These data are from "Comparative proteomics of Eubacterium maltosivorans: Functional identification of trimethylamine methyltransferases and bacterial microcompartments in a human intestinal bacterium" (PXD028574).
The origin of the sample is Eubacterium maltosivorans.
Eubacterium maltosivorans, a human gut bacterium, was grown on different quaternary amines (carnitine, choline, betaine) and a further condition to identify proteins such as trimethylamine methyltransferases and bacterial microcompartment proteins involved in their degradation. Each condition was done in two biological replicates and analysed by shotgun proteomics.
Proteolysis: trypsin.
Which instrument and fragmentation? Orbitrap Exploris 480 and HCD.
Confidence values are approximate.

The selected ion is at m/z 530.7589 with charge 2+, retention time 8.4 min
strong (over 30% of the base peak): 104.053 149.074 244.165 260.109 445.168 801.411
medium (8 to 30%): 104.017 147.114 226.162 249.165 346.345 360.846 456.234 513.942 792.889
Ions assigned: y(1) +K at 147.11, y(2) +P at 244.17, y(7) at 801.41, b(2) +MQ at 260.11, y(8)-18^2 at 456.23, int NTND at 445.17, Imm-M at 104.05
Peptide call: MQNTNDIPK 0.90
Mods: none; Backbone bonds with an ion: 3 of 8; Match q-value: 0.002; Source protein: pyridoxal kinase (CPZ25_004070, A0A4P9C5A3); Position in protein: 1-9; Stretches of unproven order: M1-Q2, N3-I7